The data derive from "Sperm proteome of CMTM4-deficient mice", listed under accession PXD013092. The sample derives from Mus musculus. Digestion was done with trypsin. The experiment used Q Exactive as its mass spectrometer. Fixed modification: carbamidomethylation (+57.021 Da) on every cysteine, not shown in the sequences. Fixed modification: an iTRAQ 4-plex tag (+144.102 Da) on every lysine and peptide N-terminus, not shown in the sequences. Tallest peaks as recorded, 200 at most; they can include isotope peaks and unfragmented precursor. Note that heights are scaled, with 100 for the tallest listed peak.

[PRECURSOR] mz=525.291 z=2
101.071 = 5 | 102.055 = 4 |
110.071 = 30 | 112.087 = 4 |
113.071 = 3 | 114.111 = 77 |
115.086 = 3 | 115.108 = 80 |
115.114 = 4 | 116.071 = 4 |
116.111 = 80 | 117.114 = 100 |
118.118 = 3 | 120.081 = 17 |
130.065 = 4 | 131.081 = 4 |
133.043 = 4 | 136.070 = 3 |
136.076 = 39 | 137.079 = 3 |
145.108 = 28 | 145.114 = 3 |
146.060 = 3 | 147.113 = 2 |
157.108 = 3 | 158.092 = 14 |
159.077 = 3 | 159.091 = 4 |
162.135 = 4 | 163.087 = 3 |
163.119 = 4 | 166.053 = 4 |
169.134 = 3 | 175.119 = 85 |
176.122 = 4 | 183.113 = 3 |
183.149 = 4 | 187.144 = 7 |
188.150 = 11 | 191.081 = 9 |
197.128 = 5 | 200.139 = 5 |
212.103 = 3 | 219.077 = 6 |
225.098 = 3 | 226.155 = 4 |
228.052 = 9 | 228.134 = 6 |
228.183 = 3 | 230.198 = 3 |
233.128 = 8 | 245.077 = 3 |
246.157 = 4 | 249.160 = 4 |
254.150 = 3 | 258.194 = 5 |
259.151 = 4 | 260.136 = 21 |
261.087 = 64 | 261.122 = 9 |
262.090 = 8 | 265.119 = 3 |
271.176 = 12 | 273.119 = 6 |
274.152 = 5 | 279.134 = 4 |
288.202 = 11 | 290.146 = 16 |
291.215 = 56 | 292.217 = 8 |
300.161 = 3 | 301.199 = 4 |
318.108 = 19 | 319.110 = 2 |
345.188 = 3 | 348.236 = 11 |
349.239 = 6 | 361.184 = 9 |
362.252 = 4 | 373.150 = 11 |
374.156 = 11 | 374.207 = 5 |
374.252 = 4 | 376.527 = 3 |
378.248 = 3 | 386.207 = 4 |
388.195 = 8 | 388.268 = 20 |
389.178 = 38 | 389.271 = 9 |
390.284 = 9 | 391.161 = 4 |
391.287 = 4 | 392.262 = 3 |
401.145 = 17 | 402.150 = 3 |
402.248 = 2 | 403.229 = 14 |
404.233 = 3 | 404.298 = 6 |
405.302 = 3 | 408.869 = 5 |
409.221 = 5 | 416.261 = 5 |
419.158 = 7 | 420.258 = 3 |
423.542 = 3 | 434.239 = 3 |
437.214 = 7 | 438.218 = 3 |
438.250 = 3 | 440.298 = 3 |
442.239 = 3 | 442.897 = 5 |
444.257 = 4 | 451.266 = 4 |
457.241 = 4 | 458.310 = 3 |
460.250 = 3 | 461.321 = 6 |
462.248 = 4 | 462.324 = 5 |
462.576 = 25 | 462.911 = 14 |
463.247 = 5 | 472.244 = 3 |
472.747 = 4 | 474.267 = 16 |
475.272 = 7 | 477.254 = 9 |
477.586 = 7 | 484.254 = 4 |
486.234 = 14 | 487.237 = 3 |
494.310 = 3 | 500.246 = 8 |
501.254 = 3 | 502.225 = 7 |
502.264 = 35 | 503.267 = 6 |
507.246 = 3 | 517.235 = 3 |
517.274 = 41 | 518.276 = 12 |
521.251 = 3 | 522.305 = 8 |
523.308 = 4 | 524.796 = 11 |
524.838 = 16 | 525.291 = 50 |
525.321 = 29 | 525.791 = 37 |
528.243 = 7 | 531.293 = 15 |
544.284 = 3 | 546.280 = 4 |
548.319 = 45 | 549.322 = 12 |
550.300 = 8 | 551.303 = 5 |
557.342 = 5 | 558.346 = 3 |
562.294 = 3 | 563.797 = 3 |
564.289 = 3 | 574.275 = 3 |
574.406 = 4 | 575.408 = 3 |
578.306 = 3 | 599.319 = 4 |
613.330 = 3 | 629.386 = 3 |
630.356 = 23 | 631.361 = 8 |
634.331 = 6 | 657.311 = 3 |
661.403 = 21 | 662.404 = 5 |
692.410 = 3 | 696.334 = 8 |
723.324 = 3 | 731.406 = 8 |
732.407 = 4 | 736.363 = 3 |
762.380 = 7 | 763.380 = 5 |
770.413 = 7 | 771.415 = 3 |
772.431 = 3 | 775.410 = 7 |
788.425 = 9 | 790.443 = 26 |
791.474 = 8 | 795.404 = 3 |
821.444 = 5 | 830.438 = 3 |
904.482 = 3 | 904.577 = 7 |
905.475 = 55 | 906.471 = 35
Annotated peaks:
- y1 +R, 175.119
- y2 +L, 288.202
- y3 +Y, 451.266
- y4 +P, 548.319
- y5 +I, 661.403
- y6 +E, 790.443
- b1 +D, 260.136
- b2 +E, 389.178
- b3 +I, 502.264
- b4 +P, 599.319
- b5 +Y, 762.380
- y1-H2O, 157.108
- y1-NH3, 158.092
- y2-NH3, 271.176
- y3-NH3, 434.239
- y4-NH3, 531.293
- y6-H2O, 772.431
- b3-H2O, 484.254
- a2, 361.184
- a3, 474.267
- prec++, 525.291
- internal-IPY, 374.207
- immonium E, 102.055
- immonium R-NH3, 112.087
- immonium Y, 136.076
- tag ion, 145.108
- tag reporter, 114.111
- tag reporter, 115.108
- tag reporter, 115.114
- tag reporter, 116.111
- tag reporter, 117.114
- tag reporter isotope, 118.118
- immonium Y isotope, 137.079
- y1 isotope, 176.122
- a3 isotope, 475.272
- b3 isotope, 503.267
- prec++ isotope, 525.791
- y4 isotope, 549.322
- y5 isotope, 662.404
- b5 isotope, 763.380
Match: DEIPYLR
Confidence: 70%
Alternative assignments: DELPYLR 30%
These differ only by I and L, which have the same mass.
Measured neutral mass: 1048.567 Da